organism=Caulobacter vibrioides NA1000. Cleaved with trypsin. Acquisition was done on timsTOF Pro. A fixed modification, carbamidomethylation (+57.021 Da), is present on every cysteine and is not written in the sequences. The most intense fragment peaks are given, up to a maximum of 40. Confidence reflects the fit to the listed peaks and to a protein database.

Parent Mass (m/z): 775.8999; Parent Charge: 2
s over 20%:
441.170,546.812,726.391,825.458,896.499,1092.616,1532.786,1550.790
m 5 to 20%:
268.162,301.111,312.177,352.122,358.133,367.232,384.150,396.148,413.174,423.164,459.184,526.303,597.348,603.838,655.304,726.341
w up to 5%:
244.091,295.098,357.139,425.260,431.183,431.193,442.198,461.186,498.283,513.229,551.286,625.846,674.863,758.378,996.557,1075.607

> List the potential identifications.
GGADGTPVAVEATLHR
ID confidence: 99%

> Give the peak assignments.
244.091: int GAD, 301.111: b4+, 312.177: y2+, 358.133: b5+, 367.232: int PVAV, 425.260: y3+, 441.170: b6-H2O+, 459.184: b6+, 498.283: y9++, 526.303: y4+, 546.812: y10++, 597.348: y5+, 625.846: y12++, 655.304: b8+, 726.341: b9+, 726.391: y6+, 825.458: y7+, 896.499: y8+, 1092.616: y10+, 1550.790: precursor+

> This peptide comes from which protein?
S-adenosylmethionine:tRNA ribosyltransferase-isomerase (queA, B8GVF3), residues 77 to 92.

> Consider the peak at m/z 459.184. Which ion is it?
You are looking at b6+ at m/z 459.184, which corresponds to the first 6 residues (GGADGT), charge 1+.

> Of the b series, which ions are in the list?
b4, b5, b6, b8 and b9.